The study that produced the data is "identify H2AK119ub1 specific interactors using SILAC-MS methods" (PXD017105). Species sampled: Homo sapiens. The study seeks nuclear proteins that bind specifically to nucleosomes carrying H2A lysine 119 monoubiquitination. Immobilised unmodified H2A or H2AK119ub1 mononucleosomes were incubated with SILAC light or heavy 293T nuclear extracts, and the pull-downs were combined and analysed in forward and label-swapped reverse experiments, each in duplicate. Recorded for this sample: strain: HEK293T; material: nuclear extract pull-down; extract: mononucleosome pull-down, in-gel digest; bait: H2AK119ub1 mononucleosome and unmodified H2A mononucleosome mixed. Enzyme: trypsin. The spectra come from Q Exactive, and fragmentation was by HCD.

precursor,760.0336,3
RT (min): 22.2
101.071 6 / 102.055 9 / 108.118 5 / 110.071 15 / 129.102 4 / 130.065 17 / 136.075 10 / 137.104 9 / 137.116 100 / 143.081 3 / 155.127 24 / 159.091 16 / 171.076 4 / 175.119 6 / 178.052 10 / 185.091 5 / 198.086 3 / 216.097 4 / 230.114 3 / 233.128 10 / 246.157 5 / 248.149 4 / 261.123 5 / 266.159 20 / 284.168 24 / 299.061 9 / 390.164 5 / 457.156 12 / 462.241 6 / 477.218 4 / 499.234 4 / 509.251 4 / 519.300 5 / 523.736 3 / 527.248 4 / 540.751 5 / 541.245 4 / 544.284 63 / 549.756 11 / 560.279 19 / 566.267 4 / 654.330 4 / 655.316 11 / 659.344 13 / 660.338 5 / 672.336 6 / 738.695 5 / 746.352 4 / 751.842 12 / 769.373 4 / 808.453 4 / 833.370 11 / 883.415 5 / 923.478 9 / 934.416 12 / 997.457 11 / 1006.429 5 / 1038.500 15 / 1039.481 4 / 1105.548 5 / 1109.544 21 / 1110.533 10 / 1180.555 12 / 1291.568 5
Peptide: K[Label:13C(6)15N(2)]LGEM[Oxidation]WNNTAADDK[Label:13C(6)15N(2)]QPYEK[Label:13C(6)15N(2)]
Match probability: 95%
Could also be: K[Label:13C(6)15N(2)]LGEMW[Oxidation]NNTAADDK[Label:13C(6)15N(2)]QPYEK[Label:13C(6)15N(2)] (5%)
The fragments leave the site open.
Mass error: -0.4 ppm | Intensity explained: 67% | Bond coverage: 12 of 18 | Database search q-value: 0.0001 | From protein: High mobility group protein B1 (HMGB1, P09429) | Location: 128-146 | Taxon: Homo sapiens | Precursor neutral mass: 2277.079 Da | Stretches of unproven order: K1-W6, P16-Y17
Fragment matches, assuming the first:
101.071 6 <Imm-Q> / 102.055 9 <Imm-E> / 108.118 5 <unassigned> / 110.071 15 <unassigned> / 129.102 4 <unassigned> / 130.065 17 <unassigned> / 136.075 10 <Imm-Y> / 137.104 9 <unassigned> / 137.116 100 <y1-H2O> / 143.081 3 <int. AA> / 155.127 24 <y1> / 159.091 16 <Imm-W> / 171.076 4 <unassigned> / 175.119 6 <unassigned> / 178.052 10 <unassigned> / 185.091 5 <unassigned> / 198.086 3 <int. NT-H2O> / 216.097 4 <int. NT> / 230.114 3 <unassigned> / 233.128 10 <int. PY-CO> / 246.157 5 <unassigned> / 248.149 4 <unassigned> / 261.123 5 <int. PY> / 266.159 20 <y2-H2O> / 284.168 24 <y2> / 299.061 9 <unassigned> / 390.164 5 <int. PYE> / 457.156 12 <unassigned> / 462.241 6 <y7++> / 477.218 4 <unassigned> / 499.234 4 <b8++> / 509.251 4 <unassigned> / 519.300 5 <b5-CH4SO> / 523.736 3 <unassigned> / 527.248 4 <y4-NH3> / 540.751 5 <b9-H2O++> / 541.245 4 <b9-NH3++> / 544.284 63 <y4> / 549.756 11 <b9++> / 560.279 19 <unassigned> / 566.267 4 <b5-NH3> / 654.330 4 <y5-H2O> / 655.316 11 <y5-NH3> / 659.344 13 <unassigned> / 660.338 5 <unassigned> / 672.336 6 <y5> / 738.695 5 <precursor-CH4SO+++> / 746.352 4 <y13-H2O++> / 751.842 12 <unassigned> / 769.373 4 <b6> / 808.453 4 <y6> / 833.370 11 <unassigned> / 883.415 5 <b7> / 923.478 9 <y7> / 934.416 12 <unassigned> / 997.457 11 <b8> / 1006.429 5 <y17-NH3++> / 1038.500 15 <y8> / 1039.481 4 <unassigned> / 1105.548 5 <b10-CH4SO> / 1109.544 21 <y9> / 1110.533 10 <unassigned> / 1180.555 12 <unassigned> / 1291.568 5 <unassigned>